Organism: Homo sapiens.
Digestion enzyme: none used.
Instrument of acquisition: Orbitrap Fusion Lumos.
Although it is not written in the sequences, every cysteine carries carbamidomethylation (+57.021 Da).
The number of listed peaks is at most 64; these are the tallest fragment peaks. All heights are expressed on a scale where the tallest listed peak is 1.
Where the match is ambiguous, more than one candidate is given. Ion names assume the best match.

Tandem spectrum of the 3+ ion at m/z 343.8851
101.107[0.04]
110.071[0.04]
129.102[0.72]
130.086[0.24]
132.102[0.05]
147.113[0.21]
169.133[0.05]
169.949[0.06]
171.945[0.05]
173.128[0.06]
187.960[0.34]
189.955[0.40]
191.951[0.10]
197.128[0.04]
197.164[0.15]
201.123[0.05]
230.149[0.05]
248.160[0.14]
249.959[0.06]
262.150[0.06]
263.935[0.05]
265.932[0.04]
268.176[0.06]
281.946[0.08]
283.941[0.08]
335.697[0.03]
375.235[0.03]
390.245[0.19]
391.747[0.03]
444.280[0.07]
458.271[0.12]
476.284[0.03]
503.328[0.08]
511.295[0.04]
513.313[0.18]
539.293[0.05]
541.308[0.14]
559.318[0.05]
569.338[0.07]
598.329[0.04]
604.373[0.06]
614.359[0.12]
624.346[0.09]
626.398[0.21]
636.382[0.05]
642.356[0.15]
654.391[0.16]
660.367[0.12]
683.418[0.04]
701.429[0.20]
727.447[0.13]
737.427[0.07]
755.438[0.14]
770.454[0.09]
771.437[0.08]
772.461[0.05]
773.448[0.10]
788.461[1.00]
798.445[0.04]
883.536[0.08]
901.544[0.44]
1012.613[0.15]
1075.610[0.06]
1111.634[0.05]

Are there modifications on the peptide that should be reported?
Nope.

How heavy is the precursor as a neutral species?
1028.633 Da, the result of (m/z minus 1.00728) times 3.

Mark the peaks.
[(147.113, "y1"), (248.160, "y2"), (444.280, "y4"), (701.429, "y6"), (788.461, "y7"), (901.544, "y8"), (683.418, "b6"), (391.747, "b7(2+)"), (883.536, "b8"), (129.102, "y1-H2O"), (130.086, "y1-NH3"), (230.149, "y2-H2O"), (770.454, "y7-H2O"), (771.437, "y7-NH3"), (569.338, "b5-NH3"), (101.107, "a1"), (458.271, "int LSTR")]

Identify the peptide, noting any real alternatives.
KLSTRPVTK
Confidence: firm, 99%

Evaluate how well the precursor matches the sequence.
The m/z should be 343.8854 in theory, so the error is -0.7 ppm.